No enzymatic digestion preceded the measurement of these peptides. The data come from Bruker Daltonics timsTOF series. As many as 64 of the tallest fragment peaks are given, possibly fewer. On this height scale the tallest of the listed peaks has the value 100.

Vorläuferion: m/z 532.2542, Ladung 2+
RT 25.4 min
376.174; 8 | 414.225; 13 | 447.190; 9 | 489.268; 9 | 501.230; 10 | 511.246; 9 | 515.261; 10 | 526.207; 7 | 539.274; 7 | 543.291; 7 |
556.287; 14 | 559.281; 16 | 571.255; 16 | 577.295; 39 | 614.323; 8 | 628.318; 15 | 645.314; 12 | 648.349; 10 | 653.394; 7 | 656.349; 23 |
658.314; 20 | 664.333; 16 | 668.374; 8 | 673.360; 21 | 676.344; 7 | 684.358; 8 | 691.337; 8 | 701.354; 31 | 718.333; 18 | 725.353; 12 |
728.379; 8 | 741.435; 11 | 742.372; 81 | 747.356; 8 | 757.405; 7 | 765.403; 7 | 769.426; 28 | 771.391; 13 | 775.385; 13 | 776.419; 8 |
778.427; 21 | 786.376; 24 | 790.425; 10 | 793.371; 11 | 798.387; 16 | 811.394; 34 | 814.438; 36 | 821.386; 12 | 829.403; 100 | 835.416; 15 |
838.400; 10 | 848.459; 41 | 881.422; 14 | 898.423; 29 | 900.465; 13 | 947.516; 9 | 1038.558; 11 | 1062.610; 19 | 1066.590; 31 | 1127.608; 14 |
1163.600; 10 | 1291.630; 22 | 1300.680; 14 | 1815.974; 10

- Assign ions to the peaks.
  645.314 -> y_5, 742.372 -> y_6, 829.403 -> y_7, 811.394 -> b_7, 898.423 -> b_8, 725.353 -> y_6-NH3, 414.225 -> internal SPKT, 577.295 -> internal PKTYS

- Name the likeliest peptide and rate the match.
    SFSPKTYSF (almost certain, 99%)

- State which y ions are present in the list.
  y5, y6 and y7.

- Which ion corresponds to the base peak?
  m/z 829.403 is due to y_7, that is, the last 7 residues (SPKTYSF), charge 1+.